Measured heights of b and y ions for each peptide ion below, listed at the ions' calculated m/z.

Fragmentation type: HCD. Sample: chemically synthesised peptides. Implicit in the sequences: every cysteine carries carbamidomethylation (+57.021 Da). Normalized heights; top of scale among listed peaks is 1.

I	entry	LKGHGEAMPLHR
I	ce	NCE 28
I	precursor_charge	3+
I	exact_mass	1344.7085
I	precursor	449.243
m/z (Th) | RA | Ion
----- | ----- | -----
156.593 | 0.009 | y2^2+
175.119 | 0.097 | y1
242.186 | 0.025 | b2
261.661 | 0.470 | y4^2+
311.669 | 0.040 | b6^2+
312.178 | 0.114 | y2
327.181 | 0.030 | y5^2+
347.188 | 0.184 | b7^2+
362.700 | 0.015 | y6^2+
412.708 | 0.258 | b8^2+
425.262 | 0.117 | y3
427.221 | 0.013 | y7^2+
436.267 | 0.009 | b4
455.732 | 0.022 | y8^2+
461.234 | 0.041 | b9^2+
517.776 | 0.019 | b10^2+
522.315 | 1.000 | y4
552.772 | 0.248 | y10^2+
586.306 | 0.028 | b11^2+
616.819 | 0.180 | y11^2+
622.331 | 0.029 | b6
653.355 | 0.061 | y5
693.368 | 0.190 | b7
724.392 | 0.063 | y6
824.408 | 0.132 | b8
853.435 | 0.011 | y7
910.456 | 0.072 | y8
$$$$

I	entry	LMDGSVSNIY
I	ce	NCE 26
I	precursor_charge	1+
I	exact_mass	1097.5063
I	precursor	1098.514
m/z (Th) | RA | Ion
----- | ----- | -----
245.132 | 0.017 | b2
295.165 | 0.029 | y2
360.159 | 0.039 | b3
409.208 | 0.018 | y3
417.180 | 0.045 | b4
496.240 | 0.047 | y4
504.212 | 0.095 | b5
595.309 | 0.038 | y5
603.281 | 0.173 | b6
682.341 | 0.014 | y6
690.313 | 0.126 | b7
739.362 | 0.019 | y7
804.356 | 0.385 | b8
854.389 | 0.086 | y8
917.440 | 1.000 | b9
$$$$

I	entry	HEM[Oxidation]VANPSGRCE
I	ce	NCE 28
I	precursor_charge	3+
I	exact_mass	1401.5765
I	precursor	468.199
m/z (Th) | RA | Ion
----- | ----- | -----
148.060 | 0.035 | y1
207.576 | 0.079 | b3^2+
257.110 | 0.071 | b4^2+
267.109 | 0.160 | b2
292.628 | 0.154 | b5^2+
308.091 | 0.040 | y2
349.650 | 0.036 | b6^2+
353.153 | 1.000 | y6^2+
410.174 | 0.036 | y7^2+
414.144 | 0.361 | b3
513.213 | 0.904 | b4
521.214 | 0.636 | y4
584.250 | 0.409 | b5
608.246 | 0.646 | y5
698.293 | 0.504 | b6
705.298 | 0.965 | y6
819.341 | 0.162 | y7
$$$$

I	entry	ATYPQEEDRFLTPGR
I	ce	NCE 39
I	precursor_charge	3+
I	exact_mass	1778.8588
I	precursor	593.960
m/z (Th) | RA | Ion
----- | ----- | -----
165.100 | 0.020 | y3^2+
173.092 | 0.106 | b2
175.119 | 0.273 | y1
232.140 | 0.026 | y2
329.193 | 0.218 | y3
423.751 | 0.272 | y7^2+
430.241 | 0.113 | y4
433.208 | 0.013 | b4
481.264 | 0.135 | y8^2+
543.325 | 0.064 | y5
545.786 | 0.124 | y9^2+
610.307 | 0.264 | y10^2+
674.336 | 0.338 | y11^2+
690.393 | 0.125 | y6
722.863 | 1.000 | y12^2+
804.394 | 0.178 | y13^2+
846.494 | 0.030 | y7
$$$$

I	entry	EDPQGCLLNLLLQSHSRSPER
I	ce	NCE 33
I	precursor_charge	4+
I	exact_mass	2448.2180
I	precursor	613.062
m/z (Th) | RA | Ion
----- | ----- | -----
175.119 | 0.197 | y1
245.077 | 0.048 | b2
478.239 | 0.112 | y8^2+
542.268 | 0.310 | y9^2+
598.810 | 1.000 | y10^2+
655.352 | 0.766 | y11^2+
687.240 | 0.035 | b6
711.894 | 0.335 | y12^2+
735.723 | 0.107 | y19^3+
768.916 | 0.635 | y13^2+
800.324 | 0.093 | b7
825.458 | 0.214 | y14^2+
882.000 | 0.128 | y15^2+
913.408 | 0.047 | b8
990.526 | 0.128 | y17^2+
1054.555 | 0.071 | y18^2+
$$$$